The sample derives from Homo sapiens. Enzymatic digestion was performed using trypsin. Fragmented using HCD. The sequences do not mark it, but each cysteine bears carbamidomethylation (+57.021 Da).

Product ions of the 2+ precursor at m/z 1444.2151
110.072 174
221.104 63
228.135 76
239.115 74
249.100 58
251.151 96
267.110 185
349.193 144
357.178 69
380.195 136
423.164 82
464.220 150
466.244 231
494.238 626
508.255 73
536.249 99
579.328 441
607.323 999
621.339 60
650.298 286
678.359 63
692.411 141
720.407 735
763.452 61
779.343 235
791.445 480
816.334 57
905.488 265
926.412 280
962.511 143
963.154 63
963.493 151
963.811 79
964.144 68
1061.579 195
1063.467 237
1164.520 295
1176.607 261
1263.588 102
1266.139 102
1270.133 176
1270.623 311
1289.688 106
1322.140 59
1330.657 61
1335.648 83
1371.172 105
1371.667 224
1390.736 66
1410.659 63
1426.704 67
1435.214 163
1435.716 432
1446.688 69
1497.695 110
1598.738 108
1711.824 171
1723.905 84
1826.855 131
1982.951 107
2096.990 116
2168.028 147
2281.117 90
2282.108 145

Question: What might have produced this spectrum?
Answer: VQEHLLANGVDLTSFVTHFEWDMAK - high

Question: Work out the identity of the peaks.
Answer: 349.19: y(3), 464.22: y(4), 650.30: y(5), 779.34: y(6), 926.41: y(7), 1063.47: y(8), 1164.52: y(9), 1263.59: y(10), 1410.66: y(11), 1497.70: y(12), 1598.74: y(13), 1711.82: y(14), 1826.86: y(15), 1982.95: y(17), 2096.99: y(18), 2168.03: y(19), 2281.12: y(20), 1266.14: y(22)^2, 1330.66: y(23)^2, 228.14: b(2), 357.18: b(3), 494.24: b(4), 607.32: b(5), 720.41: b(6), 791.45: b(7), 905.49: b(8), 962.51: b(9), 1061.58: b(10), 1176.61: b(11), 1289.69: b(12), 1390.74: b(13), 1723.91: b(16), 1270.13: b(22)^2, 1335.65: b(23)^2, 1371.17: b(24)^2, 1322.14: y(23)-NH3^2, 466.24: a(4), 579.33: a(5), 692.41: a(6), 763.45: a(7), 1435.21: precursor-H2O^2, 221.10: int. TH-H2O, 239.12: int. TH, 249.10: int. EH-H2O, 251.15: int. HL, 267.11: int. EH, 380.20: int. EHL, 508.26: int. QEHL, 110.07: immonium H, 1371.67: b(24)^2 M+1, 1435.72: precursor-H2O^2 M+1, 2282.11: y(20) M+1